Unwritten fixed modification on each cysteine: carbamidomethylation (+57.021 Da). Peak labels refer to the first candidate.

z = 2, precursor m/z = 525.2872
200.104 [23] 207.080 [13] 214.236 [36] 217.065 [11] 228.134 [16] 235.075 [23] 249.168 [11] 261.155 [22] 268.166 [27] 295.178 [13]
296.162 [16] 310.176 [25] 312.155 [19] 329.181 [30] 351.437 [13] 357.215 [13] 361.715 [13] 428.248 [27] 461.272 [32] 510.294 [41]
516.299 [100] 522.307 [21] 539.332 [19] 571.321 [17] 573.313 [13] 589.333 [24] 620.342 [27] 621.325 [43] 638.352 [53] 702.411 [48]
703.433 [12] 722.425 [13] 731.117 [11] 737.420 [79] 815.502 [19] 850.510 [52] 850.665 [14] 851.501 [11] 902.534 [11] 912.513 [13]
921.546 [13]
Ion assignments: 261.16 = y3 +GGK, 461.27 = y4 +K[Lactyl], 589.33 = y5 +Q, 702.41 = y6 +L, 815.50 = y7 +I, 902.53 = y8 +S, 235.08 = b2 +M[Oxidation]S, 217.07 = b2-18, 207.08 = a2
Proposed sequence: M[Oxidation]SILQK[Lactyl]GGK
Certainty: 75%
Also possible: none in contention
Measured neutral mass: 1048.560 Da

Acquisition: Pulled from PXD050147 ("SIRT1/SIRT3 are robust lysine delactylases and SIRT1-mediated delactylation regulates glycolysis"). In terms of species, the sample is from Homo sapiens. Experimental condition: strain: HepG2; material: cells; health: hepatoblastoma; genotype: SIRT1 knockout; extract: lysine lactylation peptide enrichment (pan anti-Kla). The protease here was trypsin. Instrument: Q Exactive HF; fragmentation: HCD.